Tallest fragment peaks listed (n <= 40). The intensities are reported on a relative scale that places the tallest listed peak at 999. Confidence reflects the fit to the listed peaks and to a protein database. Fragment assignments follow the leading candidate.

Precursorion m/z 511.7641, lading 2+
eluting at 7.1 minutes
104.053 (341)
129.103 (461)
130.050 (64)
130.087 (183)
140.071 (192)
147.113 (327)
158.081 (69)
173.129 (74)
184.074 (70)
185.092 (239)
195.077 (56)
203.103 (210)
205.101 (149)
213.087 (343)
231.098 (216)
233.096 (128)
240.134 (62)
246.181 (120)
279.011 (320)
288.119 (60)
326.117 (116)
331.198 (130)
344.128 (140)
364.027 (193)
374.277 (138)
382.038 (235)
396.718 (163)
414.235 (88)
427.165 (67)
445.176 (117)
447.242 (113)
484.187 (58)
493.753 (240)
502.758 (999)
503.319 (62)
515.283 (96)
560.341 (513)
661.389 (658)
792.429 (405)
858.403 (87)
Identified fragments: 147.113 y1 +K; 246.181 y2 +V; 374.277 y3 +K; 503.319 y4 +E; 560.341 y5 +G; 661.389 y6 +T; 331.198 y6++; 792.429 y7 +M; 396.718 y7++; 447.242 y8++ +T; 231.098 b2 +ET; 129.103 y1-H2O; 130.087 y1-NH3; 213.087 b2-H2O; 344.128 b3-H2O; 445.176 b4-H2O; 858.403 b8-H2O; 203.103 a2; 502.758 p-H2O++; 205.101 TM-CO internal; 233.096 TM internal; 288.119 TGE internal; 414.235 GEKV internal; 104.053 imm M
Assignment: ETMTGEKVK (99%)
PTMs: none; Chemical formula: C42H75N11O16S; Theoretical neutral mass: 1021.5114 Da; Precursor error: +2.2 ppm; Explained intensity: 74%; Backbone bonds with an ion: 8 of 8; Protein match: Fatty acid-binding protein, liver (Fabp1, P12710); Protein positions: 72-80; Species: Mus musculus

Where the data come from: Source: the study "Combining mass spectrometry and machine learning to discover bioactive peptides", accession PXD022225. The sample analysed here came from Mus musculus. Digestion enzyme: none used. The fragments were produced by HCD.